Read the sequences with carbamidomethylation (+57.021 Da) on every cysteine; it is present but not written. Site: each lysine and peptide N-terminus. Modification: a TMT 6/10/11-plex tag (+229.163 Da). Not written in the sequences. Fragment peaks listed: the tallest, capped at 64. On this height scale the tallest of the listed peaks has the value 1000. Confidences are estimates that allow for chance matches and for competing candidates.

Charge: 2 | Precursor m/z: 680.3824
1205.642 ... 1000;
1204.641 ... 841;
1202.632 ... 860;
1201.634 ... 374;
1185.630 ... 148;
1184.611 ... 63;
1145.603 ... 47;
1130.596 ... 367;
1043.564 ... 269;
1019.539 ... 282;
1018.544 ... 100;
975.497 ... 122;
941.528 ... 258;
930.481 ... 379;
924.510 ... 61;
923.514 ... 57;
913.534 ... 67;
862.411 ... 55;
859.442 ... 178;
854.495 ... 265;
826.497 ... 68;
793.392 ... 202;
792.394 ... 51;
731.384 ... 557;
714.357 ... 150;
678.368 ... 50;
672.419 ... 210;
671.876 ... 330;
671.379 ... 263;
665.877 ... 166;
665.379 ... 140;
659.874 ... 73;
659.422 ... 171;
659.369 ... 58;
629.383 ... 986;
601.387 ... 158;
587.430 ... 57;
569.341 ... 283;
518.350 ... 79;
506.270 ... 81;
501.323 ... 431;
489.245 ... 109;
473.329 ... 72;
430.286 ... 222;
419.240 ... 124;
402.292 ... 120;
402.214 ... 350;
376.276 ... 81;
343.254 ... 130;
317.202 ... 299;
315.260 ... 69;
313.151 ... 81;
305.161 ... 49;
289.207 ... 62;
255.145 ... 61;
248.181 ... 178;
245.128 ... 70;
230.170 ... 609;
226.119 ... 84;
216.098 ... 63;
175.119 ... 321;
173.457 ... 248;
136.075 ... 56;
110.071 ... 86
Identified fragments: y1 at 175.119, y3 at 419.240, y4 at 506.270, y6 at 731.384, y7 at 859.442, y8 at 930.481, y9 at 1043.564, b1 at 317.202, b2 at 430.286, b3 at 501.323, b4 at 629.383, b6 at 854.495, b7 at 941.528, y2-NH3 at 305.161, y3-NH3 at 402.214, y4-NH3 at 489.245, y6-NH3 at 714.357, b7-H2O at 923.514, a1 at 289.207, a2 at 402.292, a3 at 473.329, a4 at 601.387, a6 at 826.497, a7 at 913.534, parent-H2O++ at 671.379, parent-NH3++ at 671.876, internal QS at 216.098, internal QP at 226.119, internal PF at 245.128, internal PQS at 313.151, cleaved tag at 230.170, b7-H2O iso1 at 924.510
Possible peptides:
1. SLAQPQSPFR | 99%
Modified residues: only the fixed ones | Matched intensity: 52% | Protein: Spermatogenesis-associated protein 31D1 (SPATA31D1, Q6ZQQ2) | Species: Homo sapiens | Residues whose order the peaks leave open: P5-Q6, P8-F9

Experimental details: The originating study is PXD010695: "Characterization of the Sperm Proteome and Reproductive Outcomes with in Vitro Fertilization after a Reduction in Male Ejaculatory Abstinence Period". This sample is of Homo sapiens origin. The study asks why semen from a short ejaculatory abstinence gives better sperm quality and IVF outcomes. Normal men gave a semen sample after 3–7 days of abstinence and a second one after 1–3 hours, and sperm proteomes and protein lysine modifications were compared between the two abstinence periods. Conditions of this sample: material: sperm from semen; clinical group: normal. Peptides were generated by digestion with trypsin. Measured on Orbitrap Fusion (HCD).